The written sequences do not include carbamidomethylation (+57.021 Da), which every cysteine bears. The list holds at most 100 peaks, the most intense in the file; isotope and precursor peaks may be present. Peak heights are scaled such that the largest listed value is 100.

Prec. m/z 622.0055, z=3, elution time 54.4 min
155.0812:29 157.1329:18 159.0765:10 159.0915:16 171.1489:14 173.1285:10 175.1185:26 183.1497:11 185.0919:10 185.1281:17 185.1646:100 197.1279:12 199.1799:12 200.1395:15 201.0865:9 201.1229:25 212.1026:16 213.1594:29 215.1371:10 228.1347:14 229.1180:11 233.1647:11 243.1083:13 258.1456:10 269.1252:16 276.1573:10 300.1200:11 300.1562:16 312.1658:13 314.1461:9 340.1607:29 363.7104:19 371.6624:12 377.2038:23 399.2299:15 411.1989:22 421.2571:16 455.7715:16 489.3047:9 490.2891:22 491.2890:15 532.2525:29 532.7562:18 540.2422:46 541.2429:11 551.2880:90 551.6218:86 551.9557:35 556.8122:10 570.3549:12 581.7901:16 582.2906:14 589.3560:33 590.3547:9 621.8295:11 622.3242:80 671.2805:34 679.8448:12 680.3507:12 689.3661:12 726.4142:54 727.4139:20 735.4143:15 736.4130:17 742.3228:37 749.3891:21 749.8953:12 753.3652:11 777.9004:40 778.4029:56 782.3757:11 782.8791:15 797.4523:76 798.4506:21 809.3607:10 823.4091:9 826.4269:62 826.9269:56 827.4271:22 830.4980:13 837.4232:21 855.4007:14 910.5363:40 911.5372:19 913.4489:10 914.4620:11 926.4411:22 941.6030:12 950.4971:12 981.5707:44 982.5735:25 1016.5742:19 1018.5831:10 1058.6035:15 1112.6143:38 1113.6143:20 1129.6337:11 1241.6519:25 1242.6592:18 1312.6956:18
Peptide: LVPGGGAAEMALAHVLTEK (prob. 99%)
Theoretical neutral mass: 1862.9924 Da | Precursor mass error: +1.2 ppm | Share of listed intensity explained: 58% | Backbone bonds with an ion: 14 of 18 | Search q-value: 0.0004 | Stretches of unproven order: L1-V2, G5-A7, E18-K19
Labelled peaks:
185.1646 → a2
212.1026 → internal PGG
213.1594 → b2
243.1083 → internal GGGA
258.1456 → y2-H2O
269.1252 → internal PGGG
276.1573 → y2
340.1607 → internal PGGGA
363.7104 → y6^2
377.2038 → y3
399.2299 → y7^2
411.1989 → internal PGGGAA
421.2571 → internal LAHV
455.7715 → y8^2
490.2891 → y4
491.2890 → y4 13C
551.2880 → y17^3
551.6218 → y17^3 13C
551.9557 → y17^3 13C2
556.8122 → y10^2
589.3560 → y5
590.3547 → y5 13C
726.4142 → y6
727.4139 → y6 13C
749.3891 → y15^2
749.8953 → y15^2 13C
777.9004 → y16^2
778.4029 → y16^2 13C
797.4523 → y7
798.4506 → y7 13C
826.4269 → y17^2
826.9269 → y17^2 13C
827.4271 → y17^2 13C2
910.5363 → y8
911.5372 → y8 13C
981.5707 → y9
982.5735 → y9 13C
1112.6143 → y10
1113.6143 → y10 13C
1241.6519 → y11
1242.6592 → y11 13C
1312.6956 → y12

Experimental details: Digestion: trypsin. Instrument = Orbitrap Fusion Lumos.